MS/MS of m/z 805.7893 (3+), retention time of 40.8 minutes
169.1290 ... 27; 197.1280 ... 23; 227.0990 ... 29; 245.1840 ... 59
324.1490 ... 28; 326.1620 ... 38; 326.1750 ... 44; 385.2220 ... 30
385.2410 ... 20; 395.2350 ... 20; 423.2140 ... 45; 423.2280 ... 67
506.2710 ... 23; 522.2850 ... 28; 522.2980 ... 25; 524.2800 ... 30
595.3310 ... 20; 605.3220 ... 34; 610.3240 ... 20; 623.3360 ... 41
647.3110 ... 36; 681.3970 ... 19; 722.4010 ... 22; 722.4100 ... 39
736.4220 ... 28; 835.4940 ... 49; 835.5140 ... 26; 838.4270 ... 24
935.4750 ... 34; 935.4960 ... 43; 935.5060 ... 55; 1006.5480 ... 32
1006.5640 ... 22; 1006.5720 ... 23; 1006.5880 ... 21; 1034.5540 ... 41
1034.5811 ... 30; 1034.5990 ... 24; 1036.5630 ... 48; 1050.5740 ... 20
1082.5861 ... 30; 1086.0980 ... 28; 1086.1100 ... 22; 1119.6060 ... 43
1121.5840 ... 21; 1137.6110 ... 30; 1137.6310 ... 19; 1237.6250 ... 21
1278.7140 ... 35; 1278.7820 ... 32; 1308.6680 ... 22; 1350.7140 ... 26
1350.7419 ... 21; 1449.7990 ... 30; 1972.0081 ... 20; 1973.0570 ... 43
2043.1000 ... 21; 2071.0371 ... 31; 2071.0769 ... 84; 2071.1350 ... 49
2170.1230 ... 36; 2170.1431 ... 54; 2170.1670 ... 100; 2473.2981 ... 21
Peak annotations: 245.1840 y2 | 1082.5861 y9 | 1278.7140 y11 | 197.1280 b2 | 423.2280 b4 | 522.2980 b5 | 623.3360 b6 | 722.4100 b7 | 835.4940 b8 | 1050.5740 b10 | 1137.6110 b11 | 1036.5630 b19(2+) | 1086.0980 b20(2+) | 605.3220 b6-H2O | 1119.6060 b11-H2O | 169.1290 a2 | 324.1490 internal-PPE | 326.1750 internal-PEV
What it could be: {"VPPEVTVLTNSPVELREPNVLI": "98%"}
Molecular formula: C109H183N27O34; Calculated mass: 2414.3421 Da; Bond coverage: 11 of 21; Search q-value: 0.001; Observed mass: 2414.346 Da

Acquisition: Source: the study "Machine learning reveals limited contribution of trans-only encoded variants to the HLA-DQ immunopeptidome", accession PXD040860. Source species: Homo sapiens. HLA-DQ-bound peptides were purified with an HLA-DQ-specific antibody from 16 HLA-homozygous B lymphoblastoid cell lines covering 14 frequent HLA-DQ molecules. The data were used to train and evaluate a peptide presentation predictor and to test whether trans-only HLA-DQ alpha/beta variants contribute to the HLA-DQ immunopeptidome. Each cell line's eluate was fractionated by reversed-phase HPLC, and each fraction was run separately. Conditions of this sample: run type: fraction series; strain: IHW09013; material: HLA-homozygous B lymphoblastoid cells; medium: RPMI with 15% fetal bovine serum and sodium pyruvate; extract: HLA-DQ-bound peptides (SPVL3 antibody affinity eluate); fraction: RP-HPLC fraction 26. No digest: the peptides were measured without adding a protease. The mass spectrometer was TripleTOF 5600.